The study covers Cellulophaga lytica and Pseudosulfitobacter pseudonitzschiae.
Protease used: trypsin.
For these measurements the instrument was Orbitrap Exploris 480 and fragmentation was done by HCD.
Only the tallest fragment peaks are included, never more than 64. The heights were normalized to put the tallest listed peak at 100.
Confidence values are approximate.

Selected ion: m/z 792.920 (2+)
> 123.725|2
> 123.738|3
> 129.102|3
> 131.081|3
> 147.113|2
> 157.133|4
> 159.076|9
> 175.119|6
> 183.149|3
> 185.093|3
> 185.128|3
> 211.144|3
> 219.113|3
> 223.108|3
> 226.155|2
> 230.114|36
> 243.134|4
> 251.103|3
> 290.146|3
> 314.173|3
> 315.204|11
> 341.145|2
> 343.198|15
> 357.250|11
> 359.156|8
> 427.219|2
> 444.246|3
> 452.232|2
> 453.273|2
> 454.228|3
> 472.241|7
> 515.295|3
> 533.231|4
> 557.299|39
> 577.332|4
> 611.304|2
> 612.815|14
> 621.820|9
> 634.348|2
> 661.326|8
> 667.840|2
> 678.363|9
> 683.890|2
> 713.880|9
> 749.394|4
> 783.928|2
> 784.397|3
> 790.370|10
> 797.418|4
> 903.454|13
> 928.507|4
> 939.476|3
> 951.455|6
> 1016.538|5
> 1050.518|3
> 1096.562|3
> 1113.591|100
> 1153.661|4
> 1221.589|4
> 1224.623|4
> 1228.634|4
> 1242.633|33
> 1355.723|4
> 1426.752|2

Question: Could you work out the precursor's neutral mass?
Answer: The calculation (m/z − 1.00728) × 2 returns 1583.825 Da.

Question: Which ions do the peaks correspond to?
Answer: y1 = 175.119, y2 = 290.146, y4 = 533.231, y5 = 661.326, y6 = 790.370, y7 = 903.454, y7^2+ = 452.232, y8 = 1016.538, y9 = 1113.591, y9^2+ = 557.299, y10 = 1242.633, y10^2+ = 621.820, y11 = 1355.723, y11^2+ = 678.363, y12 = 1426.752, y12^2+ = 713.880, y13^2+ = 749.394, b2 = 159.076, b3 = 230.114, b4 = 343.198, b5 = 472.241, y9-NH3 = 1096.562, y10-H2O = 1224.623, y10-H2O^2+ = 612.815, b5-H2O = 454.228, a2 = 131.081, a4 = 315.204, a5 = 444.246, precursor-NH3^2+ = 784.397, int. AI-CO = 157.133, int. PI-CO = 183.149, int. AI = 185.128, int. PI = 211.144, int. IE = 243.134, int. AIE = 314.173, int. IEPI = 453.273

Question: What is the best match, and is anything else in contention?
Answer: SAAIEPILEKNEDR [99%]
Further peaks fit a co-eluting peptide: SYLGNVSDAYPDRK/2 at m/z 792.89, with y1 = 147.113, b2 = 251.103, y4 = 515.295, y8 = 951.455, y9 = 1050.518, y11 = 1221.589